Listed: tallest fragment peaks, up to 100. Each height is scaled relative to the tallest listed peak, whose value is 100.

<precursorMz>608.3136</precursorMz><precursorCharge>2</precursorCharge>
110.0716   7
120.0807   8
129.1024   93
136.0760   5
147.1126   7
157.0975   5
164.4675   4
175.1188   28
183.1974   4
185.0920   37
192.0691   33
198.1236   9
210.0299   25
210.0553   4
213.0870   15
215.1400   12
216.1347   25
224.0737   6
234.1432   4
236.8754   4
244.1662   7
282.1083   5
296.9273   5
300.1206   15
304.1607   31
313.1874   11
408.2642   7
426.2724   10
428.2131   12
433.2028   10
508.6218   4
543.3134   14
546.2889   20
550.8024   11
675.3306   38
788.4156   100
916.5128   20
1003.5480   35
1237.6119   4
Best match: DPSKLELEER (confidence 0.99)
Modified residues: none | Elemental formula: C51H86N14O20 | Calculated mass: 1214.6143 Da | Bonds covered: 9 of 9 | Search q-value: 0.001 | Protein match: Small ribosomal subunit protein uS5 (rpsE, P21467) | Taxon: Bacillus subtilis
Assigned peaks: 788.4156: y6 | 675.3306: y5 | 185.0920: a2 | 1003.5480: y8 | 304.1607: y2 | 175.1188: y1 | 216.1347: int(SK) | 546.2889: y4 | 916.5128: y7 | 213.0870: b2 | 300.1206: b3 | 428.2131: b4 | 313.1874: int(PSK) | 550.8024: y9^2 | 433.2028: y3 | 426.2724: int(PSKL) | 198.1236: int(SK-H2O) | 282.1083: b3-H2O

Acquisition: Sampled organism(s): Bacillus subtilis subsp. subtilis str. 168. The sample: strain: 168. enzyme=trypsin. Mass spectrometer: Q Exactive.